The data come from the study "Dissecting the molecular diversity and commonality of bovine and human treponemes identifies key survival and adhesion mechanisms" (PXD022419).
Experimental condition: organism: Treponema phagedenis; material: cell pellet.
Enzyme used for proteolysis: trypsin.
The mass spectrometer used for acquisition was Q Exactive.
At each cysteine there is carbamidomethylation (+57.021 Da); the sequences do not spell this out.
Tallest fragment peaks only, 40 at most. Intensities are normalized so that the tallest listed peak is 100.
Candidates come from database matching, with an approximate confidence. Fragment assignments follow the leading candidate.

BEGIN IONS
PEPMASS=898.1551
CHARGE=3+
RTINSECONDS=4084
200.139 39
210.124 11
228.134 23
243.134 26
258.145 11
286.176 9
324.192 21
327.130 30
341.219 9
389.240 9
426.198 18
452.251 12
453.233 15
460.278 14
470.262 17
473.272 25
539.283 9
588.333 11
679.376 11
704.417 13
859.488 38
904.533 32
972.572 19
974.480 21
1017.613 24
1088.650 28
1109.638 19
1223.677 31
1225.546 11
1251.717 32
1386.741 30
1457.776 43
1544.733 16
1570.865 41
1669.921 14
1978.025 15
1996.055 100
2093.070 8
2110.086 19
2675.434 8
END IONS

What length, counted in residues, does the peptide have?
The peptide is 24 residues long.

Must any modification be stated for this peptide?
None to report.

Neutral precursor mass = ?
First m/z − 1.00728, then × 3: 2691.443 Da.

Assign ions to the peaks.
- 389.240: y3 +LEK
- 460.278: y4 +A
- 588.333: y5 +Q
- 859.488: y8 +GTI
- 972.572: y9 +L
- 1109.638: y10 +H
- 1223.677: y11 +N
- 1386.741: y12 +Y
- 1457.776: y13 +A
- 1570.865: y14 +L
- 1669.921: y15 +V
- 1996.055: y18 +PND
- 2110.086: y19 +N
- 228.134: b2 +QV
- 341.219: b3 +L
- 470.262: b4 +E
- 258.145: y2-H2O
- 1978.025: y18-H2O
- 2093.070: y19-NH3
- 210.124: b2-H2O
- 324.192: b3-NH3
- 452.251: b4-H2O
- 453.233: b4-NH3
- 679.376: b6-H2O
- 200.139: a2
- 243.134: int(LE)
- 327.130: int(PND)
- 426.198: int(PNDV)
- 539.283: int(PNDVL)

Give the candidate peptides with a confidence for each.
QVLELNPNDVLAYNHLGTIQALEK
Confidence: 0.90
Close rivals: n/a

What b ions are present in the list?
b2, b3 and b4.